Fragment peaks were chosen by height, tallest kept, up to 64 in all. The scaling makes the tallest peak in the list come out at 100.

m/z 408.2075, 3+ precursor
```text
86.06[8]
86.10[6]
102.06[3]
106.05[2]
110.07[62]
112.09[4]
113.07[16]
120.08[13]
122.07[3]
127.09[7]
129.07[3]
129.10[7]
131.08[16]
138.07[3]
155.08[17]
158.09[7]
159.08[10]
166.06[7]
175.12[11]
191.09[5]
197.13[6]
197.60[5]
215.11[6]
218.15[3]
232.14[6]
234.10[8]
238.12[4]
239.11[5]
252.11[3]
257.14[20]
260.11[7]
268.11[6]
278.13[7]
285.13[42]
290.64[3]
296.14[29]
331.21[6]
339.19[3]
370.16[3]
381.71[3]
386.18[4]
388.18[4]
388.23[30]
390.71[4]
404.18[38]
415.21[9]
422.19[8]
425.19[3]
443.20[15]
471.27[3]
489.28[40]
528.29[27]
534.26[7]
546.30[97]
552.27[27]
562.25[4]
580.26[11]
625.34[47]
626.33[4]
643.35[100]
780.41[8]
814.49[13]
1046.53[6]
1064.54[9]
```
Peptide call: GTHFHPGTGVGR - 99%
Formula: C53H79N19O15; Monoisotopic mass: 1221.6003 Da; Error: +0.3 ppm; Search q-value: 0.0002; Precursor neutral mass: 1221.601 Da; Stretches of unproven order: G1-T2
Assigned peaks:
110.07 imm. H
112.09 imm. R-NH3
120.08 imm. F
127.09 PG-CO internal
131.08 a2
155.08 PG internal
158.09 y1-NH3
159.08 b2
175.12 y1
215.11 y2-NH3
232.14 y2
239.11 TH internal
257.14 HF-CO internal
278.13 b3-H2O
285.13 HF internal
290.64 b5++
296.14 b3
331.21 y3
381.71 y8-H2O++
386.18 THF internal
388.23 y4
390.71 y8++
415.21 a4
422.19 HFH internal
425.19 b4-H2O
443.20 b4
471.27 y5-H2O
489.28 y5
528.29 y6-H2O
546.30 y6
552.27 a5
562.25 b5-H2O
580.26 b5
625.34 y7-H2O
626.33 y7-NH3
643.35 y7
780.41 y8
1046.53 y10-H2O
1064.54 y10

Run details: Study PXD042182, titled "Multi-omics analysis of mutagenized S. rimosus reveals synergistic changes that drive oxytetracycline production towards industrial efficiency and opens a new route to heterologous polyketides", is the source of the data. Sample origin: Streptomyces rimosus subsp. rimosus. Recorded for this sample: material: cells. Digestion protease: trypsin. Mass spectrometer: Q Exactive HF. Charge deconvolution was applied to those fragments whose charge was readable.